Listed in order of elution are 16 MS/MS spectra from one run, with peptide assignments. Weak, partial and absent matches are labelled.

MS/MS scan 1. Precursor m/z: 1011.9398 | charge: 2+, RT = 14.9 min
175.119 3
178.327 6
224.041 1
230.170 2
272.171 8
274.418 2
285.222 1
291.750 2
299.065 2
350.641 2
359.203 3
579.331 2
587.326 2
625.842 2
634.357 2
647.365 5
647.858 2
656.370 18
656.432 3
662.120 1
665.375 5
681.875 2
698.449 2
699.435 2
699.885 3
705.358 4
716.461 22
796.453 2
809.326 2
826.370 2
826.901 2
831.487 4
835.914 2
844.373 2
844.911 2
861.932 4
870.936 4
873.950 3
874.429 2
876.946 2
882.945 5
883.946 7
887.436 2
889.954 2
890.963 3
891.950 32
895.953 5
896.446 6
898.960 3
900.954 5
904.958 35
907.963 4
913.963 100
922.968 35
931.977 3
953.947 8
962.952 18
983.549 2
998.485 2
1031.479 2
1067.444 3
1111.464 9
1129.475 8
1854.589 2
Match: (ac)-S(ph)STESPGRTS(ph)DK(tmt)SPR
Confidence: possible, 50%
Alternative assignments: (ac)-SS(ph)TESPGRTS(ph)DK(tmt)SPR (unlikely, 20%); (ac)-SSTES(ph)PGRTS(ph)DK(tmt)SPR (unlikely, 10%); (ac)-SST(ph)ESPGRTS(ph)DK(tmt)SPR (unlikely, 10%)
Ion assignments for the first candidate:
- 716.461: y4
- 962.952: prec-H3PO4 2+
- 656.370: y10-H3PO4 2+
- 272.171: y2
- 705.358: y10 2+
- 831.487: y5
- 359.203: y3
- 175.119: y1
- 699.885: y11-H3PO4 2+
- 698.449: y4-H2O
- 998.485: y6
- 579.331: y8-H3PO4 2+
- 230.170: tag ion
- 826.370: b8-H3PO4
- 699.435: y4-NH3

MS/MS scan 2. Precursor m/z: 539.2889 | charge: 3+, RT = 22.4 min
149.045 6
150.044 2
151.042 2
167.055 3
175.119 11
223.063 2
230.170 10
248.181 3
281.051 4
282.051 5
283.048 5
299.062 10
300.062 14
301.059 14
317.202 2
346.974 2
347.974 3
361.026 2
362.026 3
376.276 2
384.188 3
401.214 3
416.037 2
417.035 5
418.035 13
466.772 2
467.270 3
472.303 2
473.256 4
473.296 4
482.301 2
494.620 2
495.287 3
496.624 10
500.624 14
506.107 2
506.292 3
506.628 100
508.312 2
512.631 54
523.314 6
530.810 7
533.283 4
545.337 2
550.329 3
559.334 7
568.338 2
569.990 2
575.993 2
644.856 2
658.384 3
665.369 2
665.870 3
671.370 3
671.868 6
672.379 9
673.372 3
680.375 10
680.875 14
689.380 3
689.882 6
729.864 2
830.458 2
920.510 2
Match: (tmt)-SSS(ph)LK(tmt)SSPER
Confidence: possible, 45%
Alternative assignments: (tmt)-SS(ph)SLK(tmt)SSPER (possible, 45%); (tmt)-S(ph)SSLK(tmt)SSPER (unlikely, 5%)
Ion assignments for the first candidate:
- 506.628: prec-H3PO4 3+
- 175.119: y1
- 230.170: tag ion
- 672.379: b9-H3PO4 2+
- 559.334: b7-H3PO4 2+
- 523.314: y7 2+
- 473.256: b3-H3PO4
- 533.283: prec-H2O 3+
- 384.188: y3-NH3
- 401.214: y3
- 472.303: b5-H3PO4 2+
- 317.202: b1
- 466.772: y6 2+

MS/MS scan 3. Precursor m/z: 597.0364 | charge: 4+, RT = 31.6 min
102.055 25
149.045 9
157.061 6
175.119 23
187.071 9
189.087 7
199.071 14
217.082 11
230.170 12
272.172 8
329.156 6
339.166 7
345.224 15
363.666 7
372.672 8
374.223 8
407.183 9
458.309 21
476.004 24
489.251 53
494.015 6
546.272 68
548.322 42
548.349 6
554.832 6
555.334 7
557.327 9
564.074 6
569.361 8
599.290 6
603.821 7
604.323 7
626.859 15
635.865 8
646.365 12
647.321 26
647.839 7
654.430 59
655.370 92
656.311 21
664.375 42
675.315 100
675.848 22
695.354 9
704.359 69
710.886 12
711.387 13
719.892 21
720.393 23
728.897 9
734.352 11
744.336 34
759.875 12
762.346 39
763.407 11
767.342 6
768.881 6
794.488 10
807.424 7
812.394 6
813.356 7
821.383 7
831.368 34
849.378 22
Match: (tmt)-SGDGESSEGGSSARAS(ph)PVLAVR
Confidence: probable, 95%
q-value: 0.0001
Ion assignments:
- 675.315: b5
- 655.370: y14-H3PO4 2+
- 704.359: y14 2+
- 546.272: b4
- 654.430: y6
- 489.251: b3
- 762.346: b6
- 831.368: b7-H2O
- 744.336: b6-H2O
- 647.321: a5
- 102.055: immonium E
- 175.119: y1
- 720.393: y15-H3PO4 2+ iso1
- 675.848: y13 2+
- 849.378: b7
- 458.309: y4
- 719.892: y15-H3PO4 2+
- 345.224: y3
- 626.859: y13-H3PO4 2+
- 199.071: int. ES-H2O
- 230.170: tag ion
- 759.875: y15-H2O 2+
- 734.352: a6
- 763.407: y16-H3PO4 2+
- 217.082: int. ES
- 794.488: y8-H3PO4
- 695.354: y14-H2O 2+
- 187.071: int. GE
- 374.223: b2
- 604.323: y11 2+ iso1
- 189.087: int. ES-CO
- 603.821: y11 2+
- 555.334: y11-H3PO4 2+ iso1
- 821.383: a7
- 768.881: y15 2+
- 554.832: y11-H3PO4 2+
- 812.394: y16 2+

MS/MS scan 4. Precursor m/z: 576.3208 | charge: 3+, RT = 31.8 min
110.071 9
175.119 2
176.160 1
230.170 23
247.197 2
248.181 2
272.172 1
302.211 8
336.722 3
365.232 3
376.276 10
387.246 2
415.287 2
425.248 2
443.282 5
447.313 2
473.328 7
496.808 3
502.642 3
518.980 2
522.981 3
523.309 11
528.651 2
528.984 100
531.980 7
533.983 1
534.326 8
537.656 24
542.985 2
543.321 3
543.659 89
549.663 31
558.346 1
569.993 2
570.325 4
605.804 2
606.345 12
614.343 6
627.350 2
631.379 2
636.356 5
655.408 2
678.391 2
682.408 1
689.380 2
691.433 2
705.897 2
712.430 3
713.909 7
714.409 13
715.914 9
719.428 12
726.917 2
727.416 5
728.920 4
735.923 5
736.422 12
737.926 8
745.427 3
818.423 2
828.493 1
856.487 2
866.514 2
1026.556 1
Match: (tmt)-GGVYLHTS(ph)ARK(tmt)
Confidence: probable, 95%
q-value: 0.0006
Ion assignments:
- 543.659: prec-H3PO4 3+
- 230.170: tag ion
- 719.428: b5
- 606.345: b4
- 376.276: y1
- 110.071: immonium H
- 302.211: y3 2+
- 443.282: b3
- 336.722: y4-H3PO4 2+
- 856.487: b6
- 387.246: y5-H3PO4 2+
- 691.433: a5
- 627.350: b10-H3PO4 2+
- 415.287: a3
- 828.493: a6
- 1026.556: b8-H3PO4

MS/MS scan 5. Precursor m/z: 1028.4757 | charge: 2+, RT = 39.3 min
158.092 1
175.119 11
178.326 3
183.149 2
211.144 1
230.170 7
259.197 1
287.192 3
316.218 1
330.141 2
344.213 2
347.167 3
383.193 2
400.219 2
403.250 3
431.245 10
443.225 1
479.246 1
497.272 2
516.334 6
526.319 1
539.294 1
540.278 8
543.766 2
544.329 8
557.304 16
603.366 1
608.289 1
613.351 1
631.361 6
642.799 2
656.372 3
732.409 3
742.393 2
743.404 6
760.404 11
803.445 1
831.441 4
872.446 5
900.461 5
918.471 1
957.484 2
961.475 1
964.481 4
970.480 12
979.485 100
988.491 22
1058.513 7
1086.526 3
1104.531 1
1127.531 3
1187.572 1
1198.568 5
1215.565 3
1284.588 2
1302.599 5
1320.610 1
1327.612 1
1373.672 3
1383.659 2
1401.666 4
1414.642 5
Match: (tmt)-GGSISEAS(ph)GEESVPLGDR
Confidence: confident, 99%
Ion assignments:
- 979.485: prec-H3PO4 2+
- 557.304: y5
- 175.119: y1
- 760.404: b6
- 431.245: b3
- 544.329: b4
- 540.278: y5-NH3
- 230.170: tag ion
- 1058.513: y10
- 743.404: y7
- 516.334: a4
- 631.361: b5
- 1198.568: y12-H3PO4
- 1302.599: b12-H3PO4
- 900.461: b8-H3PO4
- 1414.642: y14-H3PO4
- 872.446: y8
- 831.441: b7
- 1401.666: b13-H3PO4
- 732.409: a6
- 403.250: a3
- 1086.526: b10-H3PO4
- 1127.531: y11-H3PO4
- 1215.565: b11-H3PO4
- 656.372: y6
- 347.167: y3
- 287.192: b1
- 344.213: b2
- 330.141: y3-NH3
- 383.193: int. PLGD
- 183.149: int. PL-CO
- 742.393: b6-H2O
- 957.484: b9-H3PO4
- 1327.612: y13-H3PO4
- 603.366: a5
- 539.294: y5-H2O
- 259.197: a1
- 158.092: y1-NH3
- 316.218: a2
- 803.445: a7
- 211.144: int. PL
- 613.351: b5-H2O
- 443.225: y4-NH3
- 526.319: b4-H2O

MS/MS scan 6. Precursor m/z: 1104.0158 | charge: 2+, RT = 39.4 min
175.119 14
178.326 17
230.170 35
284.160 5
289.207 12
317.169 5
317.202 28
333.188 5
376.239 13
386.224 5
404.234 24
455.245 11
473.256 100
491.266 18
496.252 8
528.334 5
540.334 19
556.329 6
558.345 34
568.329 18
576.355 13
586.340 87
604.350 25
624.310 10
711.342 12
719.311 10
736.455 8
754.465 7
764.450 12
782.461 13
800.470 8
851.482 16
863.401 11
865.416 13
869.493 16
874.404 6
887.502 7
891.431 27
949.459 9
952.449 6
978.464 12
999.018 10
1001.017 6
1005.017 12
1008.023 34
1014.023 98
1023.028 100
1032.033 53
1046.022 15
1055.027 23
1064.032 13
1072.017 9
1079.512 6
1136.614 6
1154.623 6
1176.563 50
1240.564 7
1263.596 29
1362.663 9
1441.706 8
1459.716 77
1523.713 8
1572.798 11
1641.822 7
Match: (tmt)-SSSLPVS(ph)PTSPM(ox)SQYASR
Confidence: probable, 85%
Alternative assignments: (tmt)-SSSLPVSPTS(ph)PM(ox)SQYASR (unlikely, 10%)
Ion assignments for the first candidate:
- 473.256: b3-H2O
- 586.340: b4-H2O
- 1176.563: y11-CH4SO
- 230.170: tag ion
- 317.202: b1
- 891.431: y8-CH4SO
- 604.350: b4
- 404.234: b2
- 1055.027: prec-H3PO4 2+
- 491.266: b3
- 869.493: b7-H3PO4
- 175.119: y1
- 782.461: b6-H2O
- 576.355: a4
- 376.239: a2
- 711.342: y6
- 978.464: y9-CH4SO
- 289.207: a1
- 624.310: y5
- 949.459: b7-H2O
- 1072.017: prec-CH4SO 2+
- 496.252: y4
- 800.470: b6
- 1240.564: y11
- 1079.512: y10-CH4SO
- 1154.623: b10-H3PO4
- 386.224: b2-H2O
- 333.188: y3

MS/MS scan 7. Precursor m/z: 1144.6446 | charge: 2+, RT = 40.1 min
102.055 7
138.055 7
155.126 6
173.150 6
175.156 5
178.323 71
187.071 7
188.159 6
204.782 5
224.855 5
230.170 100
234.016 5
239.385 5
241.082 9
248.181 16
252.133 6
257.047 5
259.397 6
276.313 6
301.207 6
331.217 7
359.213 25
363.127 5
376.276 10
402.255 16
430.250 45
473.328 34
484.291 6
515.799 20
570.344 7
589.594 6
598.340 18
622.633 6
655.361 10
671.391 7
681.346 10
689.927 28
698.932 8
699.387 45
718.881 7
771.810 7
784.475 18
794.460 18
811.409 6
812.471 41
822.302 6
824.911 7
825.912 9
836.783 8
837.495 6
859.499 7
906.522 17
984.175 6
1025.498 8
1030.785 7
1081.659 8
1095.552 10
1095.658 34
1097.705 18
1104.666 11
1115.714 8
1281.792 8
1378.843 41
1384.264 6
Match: (tmt)-EAPATLPPS(ph)PTK(tmt)SPK(tmt)
Confidence: likely, 65%
Alternative assignments: (tmt)-EAPATLPPSPTK(tmt)S(ph)PK(tmt) (unlikely, 25%)
Ion assignments for the first candidate:
- 230.170: tag ion
- 430.250: b2
- 699.387: b5
- 812.471: b6
- 1378.843: y9-H3PO4
- 473.328: y2
- 1095.658: prec-H3PO4 2+
- 689.927: y9-H3PO4 2+
- 359.213: b1
- 794.460: b6-H2O
- 1097.705: y6-H2O
- 784.475: a6
- 598.340: b4
- 402.255: a2
- 376.276: y1
- 1115.714: y6
- 1281.792: y8-H3PO4
- 859.499: b13-H3PO4 2+
- 570.344: a4
- 671.391: a5
- 102.055: immonium E
- 331.217: a1

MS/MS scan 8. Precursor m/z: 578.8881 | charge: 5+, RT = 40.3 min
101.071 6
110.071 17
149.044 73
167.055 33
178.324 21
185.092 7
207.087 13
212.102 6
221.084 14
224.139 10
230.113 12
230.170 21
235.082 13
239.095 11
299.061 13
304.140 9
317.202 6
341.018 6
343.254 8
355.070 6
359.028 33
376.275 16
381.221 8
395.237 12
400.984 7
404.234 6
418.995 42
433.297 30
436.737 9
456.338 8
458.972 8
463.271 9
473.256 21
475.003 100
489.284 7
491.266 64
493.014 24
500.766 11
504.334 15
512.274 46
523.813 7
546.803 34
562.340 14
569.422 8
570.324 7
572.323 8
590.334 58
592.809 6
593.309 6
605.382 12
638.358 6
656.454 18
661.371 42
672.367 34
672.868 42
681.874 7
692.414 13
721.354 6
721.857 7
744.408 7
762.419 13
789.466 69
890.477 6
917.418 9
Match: (tmt)-SSSVATQQTTLSS(ph)IPS(ph)HPSTAGK(tmt)
Confidence: unlikely, 25%
Alternative assignments: (tmt)-SSSVATQQTTLS(ph)SIPS(ph)HPSTAGK(tmt) (unlikely, 25%); (tmt)-SSSVATQQT(ph)TLSSIPS(ph)HPSTAGK(tmt) (unlikely, 20%); (tmt)-SSSVATQQTT(ph)LSSIPS(ph)HPSTAGK(tmt) (unlikely, 20%)
Ion assignments for the first candidate:
- 789.466: y6
- 491.266: b3
- 590.334: b4
- 661.371: b5
- 546.803: y9-H3PO4 2+
- 433.297: y2
- 230.170: tag ion
- 473.256: b3-H2O
- 110.071: immonium H
- 376.275: y1
- 504.334: y3
- 562.340: a4
- 692.414: y5
- 762.419: b6
- 230.113: int. TAG
- 605.382: y4
- 395.237: y6 2+
- 463.271: a3
- 572.323: b4-H2O
- 744.408: b6-H2O
- 404.234: b2
- 212.102: int. TAG-H2O
- 101.071: immonium Q
- 890.477: b7
- 317.202: b1

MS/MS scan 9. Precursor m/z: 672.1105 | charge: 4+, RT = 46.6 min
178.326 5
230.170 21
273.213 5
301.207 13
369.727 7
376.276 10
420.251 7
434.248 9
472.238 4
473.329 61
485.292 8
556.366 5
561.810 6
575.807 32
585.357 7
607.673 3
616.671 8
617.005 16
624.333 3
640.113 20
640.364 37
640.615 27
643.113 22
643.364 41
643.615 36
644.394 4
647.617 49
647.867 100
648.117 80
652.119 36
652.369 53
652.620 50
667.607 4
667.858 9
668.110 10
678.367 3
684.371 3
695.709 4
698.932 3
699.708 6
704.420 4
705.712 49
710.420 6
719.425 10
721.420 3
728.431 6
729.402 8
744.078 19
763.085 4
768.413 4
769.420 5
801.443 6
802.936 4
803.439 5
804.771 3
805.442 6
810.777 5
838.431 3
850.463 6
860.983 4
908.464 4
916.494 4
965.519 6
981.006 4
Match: (tmt)-APSPREPGEPPLFSRPST(ph)PK(tmt)
Confidence: probable, 90%
Alternative assignments: (tmt)-APSPREPGEPPLFSRPS(ph)TPK(tmt) (unlikely, 5%)
Ion assignments for the first candidate:
- 647.867: prec-H3PO4 4+ iso1
- 648.117: prec-H3PO4 4+ iso2
- 473.329: y2
- 647.617: prec-H3PO4 4+
- 575.807: b9 2+
- 230.170: tag ion
- 617.005: b15 3+ iso1
- 301.207: b1
- 376.276: y1
- 668.110: prec-NH3 4+ iso1
- 719.425: y11-H3PO4 2+
- 434.248: b6 2+
- 667.858: prec-NH3 4+
- 729.402: b12 2+
- 616.671: b15 3+
- 485.292: b3
- 369.727: b5 2+
- 850.463: b6-NH3
- 273.213: a1
- 556.366: y3-H3PO4
- 803.439: b13 2+ iso1
- 768.413: y11 2+
- 667.607: prec-H2O 4+
- 802.936: b13 2+
- 860.983: y14-H3PO4 2+
- 838.431: y5
- 721.420: b5-NH3
- 624.333: b10 2+

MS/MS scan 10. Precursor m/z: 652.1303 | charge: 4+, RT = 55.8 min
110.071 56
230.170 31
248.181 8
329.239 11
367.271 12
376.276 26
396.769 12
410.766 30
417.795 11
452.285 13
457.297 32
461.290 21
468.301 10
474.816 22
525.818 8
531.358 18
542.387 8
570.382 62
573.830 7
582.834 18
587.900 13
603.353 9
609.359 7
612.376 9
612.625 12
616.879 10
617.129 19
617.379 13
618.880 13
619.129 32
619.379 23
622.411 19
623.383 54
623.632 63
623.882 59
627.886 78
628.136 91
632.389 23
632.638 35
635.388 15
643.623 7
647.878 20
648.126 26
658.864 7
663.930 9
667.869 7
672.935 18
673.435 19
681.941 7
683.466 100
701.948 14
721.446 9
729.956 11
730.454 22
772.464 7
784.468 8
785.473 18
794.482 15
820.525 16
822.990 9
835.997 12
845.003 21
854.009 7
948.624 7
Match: (tmt)-VQLLHTQNTS(ph)LINTK(tmt)K(tmt)
Confidence: probable, 90%
Alternative assignments: (tmt)-VQLLHTQNT(ph)SLINTK(tmt)K(tmt) (unlikely, 5%)
Ion assignments for the first candidate:
- 683.466: b4
- 570.382: b3
- 110.071: immonium H
- 457.297: b2
- 230.170: tag ion
- 410.766: b5 2+
- 648.126: prec-NH3 4+ iso1
- 376.276: y1
- 474.816: y4 2+
- 461.290: b6 2+
- 647.878: prec-NH3 4+
- 622.411: y7-H3PO4 2+
- 673.435: y8-H3PO4 2+ iso1
- 672.935: y8-H3PO4 2+
- 531.358: y5 2+
- 820.525: b5
- 452.285: b6-H2O 2+
- 587.900: y6 2+
- 367.271: y2 2+
- 329.239: b1
- 729.956: y9-H3PO4 2+
- 417.795: y3 2+
- 542.387: a3
- 948.624: y4
- 573.830: b8-NH3 2+

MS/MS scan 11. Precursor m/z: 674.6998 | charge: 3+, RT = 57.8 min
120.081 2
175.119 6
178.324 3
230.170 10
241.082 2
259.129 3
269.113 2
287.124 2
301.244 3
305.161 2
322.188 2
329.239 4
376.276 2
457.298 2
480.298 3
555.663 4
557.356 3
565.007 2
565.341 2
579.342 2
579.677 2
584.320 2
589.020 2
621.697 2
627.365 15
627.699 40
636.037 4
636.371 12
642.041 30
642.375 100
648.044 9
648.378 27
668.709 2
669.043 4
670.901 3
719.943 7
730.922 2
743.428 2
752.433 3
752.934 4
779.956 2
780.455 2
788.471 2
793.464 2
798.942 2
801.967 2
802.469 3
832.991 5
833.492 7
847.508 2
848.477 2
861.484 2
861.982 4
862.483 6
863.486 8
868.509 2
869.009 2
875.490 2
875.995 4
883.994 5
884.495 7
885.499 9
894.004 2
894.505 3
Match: (tmt)-VQGLK(tmt)EGTS(ph)YVFR
Confidence: likely, 65%
Alternative assignments: (tmt)-VQGLK(tmt)EGT(ph)SYVFR (unlikely, 35%)
Ion assignments for the first candidate:
- 642.041: prec-H3PO4 3+
- 230.170: tag ion
- 175.119: y1
- 329.239: b1
- 752.934: b10-H3PO4 2+ iso1
- 557.356: b6 2+
- 670.901: b9-H3PO4 2+
- 752.433: b10-H3PO4 2+
- 802.469: b11-H3PO4 2+ iso1
- 301.244: a1
- 305.161: y2-NH3
- 120.081: immonium F
- 584.320: y4
- 322.188: y2
- 457.298: b2
- 801.967: b11-H3PO4 2+

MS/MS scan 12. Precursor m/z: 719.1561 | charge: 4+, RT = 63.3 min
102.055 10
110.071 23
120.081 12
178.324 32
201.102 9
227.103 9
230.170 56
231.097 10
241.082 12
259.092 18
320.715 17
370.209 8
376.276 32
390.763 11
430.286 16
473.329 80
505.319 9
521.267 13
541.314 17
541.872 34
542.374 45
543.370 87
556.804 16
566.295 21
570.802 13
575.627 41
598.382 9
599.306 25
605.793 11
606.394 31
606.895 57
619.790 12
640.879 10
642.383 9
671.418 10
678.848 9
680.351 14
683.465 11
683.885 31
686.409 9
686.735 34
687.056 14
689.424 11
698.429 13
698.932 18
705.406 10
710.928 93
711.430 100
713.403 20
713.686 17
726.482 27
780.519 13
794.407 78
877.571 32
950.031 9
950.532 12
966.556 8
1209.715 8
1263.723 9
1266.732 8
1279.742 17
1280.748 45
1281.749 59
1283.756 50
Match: (tmt)-VTIPPPS(ph)SSVAISNHVTPPPIPK(tmt)
Confidence: unlikely, 20%
Alternative assignments: (tmt)-VTIPPPSSSVAISNHVT(ph)PPPIPK(tmt) (unlikely, 20%); (tmt)-VTIPPPSSS(ph)VAISNHVTPPPIPK(tmt) (unlikely, 20%); (tmt)-VTIPPPSS(ph)SVAISNHVTPPPIPK(tmt) (unlikely, 20%); another sequence or form (unlikely, 20%)
Ion assignments for the first candidate:
- 543.370: b3
- 473.329: y2
- 230.170: tag ion
- 376.276: y1
- 877.571: y6
- 110.071: immonium H
- 430.286: b2
- 780.519: y5
- 950.532: b17-H3PO4 2+ iso1
- 683.465: y4
- 390.763: y5 2+
- 950.031: b17-H3PO4 2+

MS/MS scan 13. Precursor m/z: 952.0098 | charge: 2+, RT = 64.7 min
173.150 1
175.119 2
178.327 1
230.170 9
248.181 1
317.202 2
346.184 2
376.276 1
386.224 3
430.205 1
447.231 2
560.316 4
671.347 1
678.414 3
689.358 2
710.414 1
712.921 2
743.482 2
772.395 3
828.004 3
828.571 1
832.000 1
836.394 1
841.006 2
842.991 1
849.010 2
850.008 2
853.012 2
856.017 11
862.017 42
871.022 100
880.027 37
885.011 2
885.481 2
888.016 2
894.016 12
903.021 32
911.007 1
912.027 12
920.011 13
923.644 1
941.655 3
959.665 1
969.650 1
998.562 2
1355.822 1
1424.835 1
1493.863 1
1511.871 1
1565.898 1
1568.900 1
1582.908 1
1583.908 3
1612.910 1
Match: (tmt)-SS(ph)K(tmt)LIM(ox)ELTGGGR
Confidence: probable, 95%
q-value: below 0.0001
Ion assignments:
- 903.021: prec-H3PO4 2+
- 920.011: prec-CH4SO 2+
- 230.170: tag ion
- 560.316: y6
- 678.414: y11-CH4SO 2+
- 772.395: y8-CH4SO
- 386.224: b2-H3PO4
- 346.184: y4
- 998.562: y10-CH4SO
- 317.202: b1
- 885.481: y9-CH4SO
- 175.119: y1
- 743.482: b3-H3PO4
- 447.231: y5
- 689.358: y7
- 1355.822: y11-CH4SO
- 671.347: y7-H2O
- 430.205: y5-NH3
- 710.414: y11 2+
- 969.650: b5-H3PO4
- 836.394: y8

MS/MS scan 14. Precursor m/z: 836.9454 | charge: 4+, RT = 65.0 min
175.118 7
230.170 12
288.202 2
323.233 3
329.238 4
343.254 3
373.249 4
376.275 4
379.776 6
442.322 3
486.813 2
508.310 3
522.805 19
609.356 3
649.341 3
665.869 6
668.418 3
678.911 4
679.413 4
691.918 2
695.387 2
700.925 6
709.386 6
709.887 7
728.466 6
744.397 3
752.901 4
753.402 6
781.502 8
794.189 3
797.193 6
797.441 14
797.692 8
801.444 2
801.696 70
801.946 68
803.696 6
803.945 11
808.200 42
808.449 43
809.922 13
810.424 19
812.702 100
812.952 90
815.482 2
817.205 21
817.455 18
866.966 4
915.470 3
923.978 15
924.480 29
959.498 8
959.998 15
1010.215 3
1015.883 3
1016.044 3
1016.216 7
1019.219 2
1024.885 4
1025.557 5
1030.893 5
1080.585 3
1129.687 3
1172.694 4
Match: (tmt)-VLFRPSDATNSSNLDALSSNTS(ph)LK(tmt)LR
Confidence: possible, 45%
Alternative assignments: (tmt)-VLFRPSDATNSSNLDALSS(ph)NTSLK(tmt)LR (unlikely, 25%); (tmt)-VLFRPSDATNSSNLDALSSNT(ph)SLK(tmt)LR (unlikely, 20%); (tmt)-VLFRPSDATNSSNLDALS(ph)SNTSLK(tmt)LR (unlikely, 5%)
Ion assignments for the first candidate:
- 924.480: b15 2+ iso1
- 810.424: b13 2+ iso1
- 522.805: b7 2+
- 923.978: b15 2+
- 959.998: b16 2+ iso1
- 809.922: b13 2+
- 230.170: tag ion
- 959.498: b16 2+
- 175.118: y1
- 709.887: b11 2+ iso1
- 728.466: b4-NH3
- 379.776: y4 2+
- 665.869: b10 2+
- 700.925: y11-H3PO4 2+
- 709.386: b11 2+
- 753.402: b12 2+ iso1
- 329.238: b1
- 752.901: b12 2+
- 373.249: b4 2+
- 323.233: y3 2+
- 442.322: b2
- 1016.044: b17 2+
- 649.341: y9-NH3 2+
- 1129.687: y8-H3PO4
- 915.470: b15-NH3 2+
- 288.202: y2

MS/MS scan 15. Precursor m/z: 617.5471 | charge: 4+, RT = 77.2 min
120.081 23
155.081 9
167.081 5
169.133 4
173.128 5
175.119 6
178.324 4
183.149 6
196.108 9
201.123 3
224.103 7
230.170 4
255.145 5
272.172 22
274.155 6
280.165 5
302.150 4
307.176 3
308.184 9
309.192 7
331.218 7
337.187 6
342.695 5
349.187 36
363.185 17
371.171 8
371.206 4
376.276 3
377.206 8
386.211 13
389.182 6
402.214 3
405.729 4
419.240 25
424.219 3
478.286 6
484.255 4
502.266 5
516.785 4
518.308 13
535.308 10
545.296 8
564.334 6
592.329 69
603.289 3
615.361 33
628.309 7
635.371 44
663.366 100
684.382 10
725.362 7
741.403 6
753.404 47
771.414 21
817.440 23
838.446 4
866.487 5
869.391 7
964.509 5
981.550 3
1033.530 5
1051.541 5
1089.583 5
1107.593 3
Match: (tmt)-TFGGAPGFSLGS(ph)PLSS(ph)PVFPR
Confidence: confident, 98%
Ion assignments:
- 663.366: b5
- 592.329: b4
- 635.371: a5
- 615.361: y5
- 419.240: y3
- 817.440: b7
- 120.081: immonium F
- 272.172: y2
- 771.414: y7-H3PO4
- 386.211: y7-H3PO4 2+
- 518.308: y4
- 535.308: b3
- 684.382: y6-H3PO4
- 155.081: int. PG
- 308.184: y5 2+
- 331.218: b1
- 869.391: y7
- 389.182: int. PGFS
- 478.286: b2
- 564.334: a4
- 175.119: y1
- 173.128: int. SL-CO
- 255.145: y2-NH3
- 1051.541: b9
- 964.509: b8
- 342.695: y6-H3PO4 2+
- 502.266: int. PGFSL
- 1033.530: b9-H2O
- 230.170: tag ion
- 302.150: int. PGF
- 603.289: y11-H3PO4 2+
- 402.214: y3-NH3
- 981.550: y9-H3PO4
- 201.123: int. SL

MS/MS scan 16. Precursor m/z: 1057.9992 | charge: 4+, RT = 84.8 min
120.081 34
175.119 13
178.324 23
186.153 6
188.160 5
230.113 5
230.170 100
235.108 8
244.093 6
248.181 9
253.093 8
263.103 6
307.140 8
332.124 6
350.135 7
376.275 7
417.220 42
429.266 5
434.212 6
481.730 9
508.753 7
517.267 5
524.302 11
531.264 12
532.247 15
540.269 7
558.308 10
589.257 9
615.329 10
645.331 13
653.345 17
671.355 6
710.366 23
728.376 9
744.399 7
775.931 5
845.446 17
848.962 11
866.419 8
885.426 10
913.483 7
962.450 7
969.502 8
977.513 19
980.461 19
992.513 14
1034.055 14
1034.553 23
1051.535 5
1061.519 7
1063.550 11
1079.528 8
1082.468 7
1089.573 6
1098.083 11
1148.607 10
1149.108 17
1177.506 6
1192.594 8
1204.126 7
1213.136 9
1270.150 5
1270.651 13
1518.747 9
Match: (tmt)-AGAEGS(ph)SNVFS(ph)M(ox)FDQTQIQEFK(tmt)EAFTVIDQNR
Confidence: possible, 50%
Alternative assignments: (tmt)-AGAEGSS(ph)NVFS(ph)M(ox)FDQTQIQEFK(tmt)EAFTVIDQNR (possible, 40%); another sequence or form (unlikely, 10%)
Ion assignments for the first candidate:
- 230.170: tag ion
- 417.220: y3
- 120.081: immonium F
- 1034.553: y15 2+ iso1
- 977.513: y14 2+
- 845.446: y7
- 1149.108: y17 2+ iso1
- 532.247: y4
- 1034.055: y15 2+
- 992.513: y8
- 1270.651: y19 2+ iso1
- 645.331: y5
- 175.119: y1
- 848.962: y12 2+
- 1098.083: y16 2+
- 1063.550: y9
- 615.329: b5
- 885.426: b8-H3PO4
- 1148.607: y17 2+
- 558.308: b4
- 1192.594: y10
- 913.483: y13 2+
- 744.399: y6
- 1204.126: y18-NH3 2+
- 1082.468: b9
- 1089.573: y16-NH3 2+
- 429.266: b3
- 1270.150: y19 2+

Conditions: The material is from Mus musculus. Recorded for this sample: strain: C57BL/6J; material: quadriceps muscle; extract: TiO2 phosphopeptide enrichment (acetyl-lysine flow-through); sex: male; mixed groups: young, aged, aged + Corylin, pooled reference. The sample was digested using trypsin. Measured on Orbitrap Fusion Lumos.